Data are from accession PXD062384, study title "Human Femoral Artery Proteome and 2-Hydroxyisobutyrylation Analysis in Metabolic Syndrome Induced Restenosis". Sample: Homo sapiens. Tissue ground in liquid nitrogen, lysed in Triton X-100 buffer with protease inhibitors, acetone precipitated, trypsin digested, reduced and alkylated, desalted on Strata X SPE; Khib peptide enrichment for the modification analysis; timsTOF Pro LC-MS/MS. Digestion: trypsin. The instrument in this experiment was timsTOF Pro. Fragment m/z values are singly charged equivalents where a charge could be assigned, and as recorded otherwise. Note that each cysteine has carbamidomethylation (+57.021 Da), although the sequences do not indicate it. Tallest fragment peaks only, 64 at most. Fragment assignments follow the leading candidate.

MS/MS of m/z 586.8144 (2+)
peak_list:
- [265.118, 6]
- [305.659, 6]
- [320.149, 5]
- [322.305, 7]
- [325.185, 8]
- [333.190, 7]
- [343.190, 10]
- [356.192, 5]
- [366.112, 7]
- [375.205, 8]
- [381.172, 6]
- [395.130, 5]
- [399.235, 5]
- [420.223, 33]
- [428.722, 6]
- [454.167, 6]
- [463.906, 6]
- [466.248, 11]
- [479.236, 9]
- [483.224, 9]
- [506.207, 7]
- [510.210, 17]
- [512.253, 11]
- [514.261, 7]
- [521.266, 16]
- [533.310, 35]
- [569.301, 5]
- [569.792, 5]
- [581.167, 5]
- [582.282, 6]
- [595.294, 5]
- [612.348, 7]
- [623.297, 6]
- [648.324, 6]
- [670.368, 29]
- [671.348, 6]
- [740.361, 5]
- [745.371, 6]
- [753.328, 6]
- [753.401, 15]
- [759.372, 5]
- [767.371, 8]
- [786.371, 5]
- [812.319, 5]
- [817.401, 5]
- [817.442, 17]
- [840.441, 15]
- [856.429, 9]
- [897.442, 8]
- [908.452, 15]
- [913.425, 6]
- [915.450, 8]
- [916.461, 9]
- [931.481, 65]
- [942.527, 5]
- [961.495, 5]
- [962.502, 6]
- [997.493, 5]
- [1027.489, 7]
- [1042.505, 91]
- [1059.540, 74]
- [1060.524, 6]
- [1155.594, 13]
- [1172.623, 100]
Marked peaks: y2 at 333.190, b3 at 356.192, y3 at 420.223, y7 2+ at 466.248, y8-H2O 2+ at 521.266, y4 at 533.310, b5-NH3 at 623.297, y5 at 670.368, b6 at 753.401, y6 at 817.442, b7 at 840.441, y7 at 931.481, y8-NH3 at 1042.505, y8 at 1059.540, p at 1172.623
Best match: IQNFHISWK (99%)
Modified residues: none; Backbone bonds with an ion: 7 of 8; Source protein: Alpha-actinin-1 (ACTN1, P12814); Species: Homo sapiens; Specificity: one end was not made by the enzyme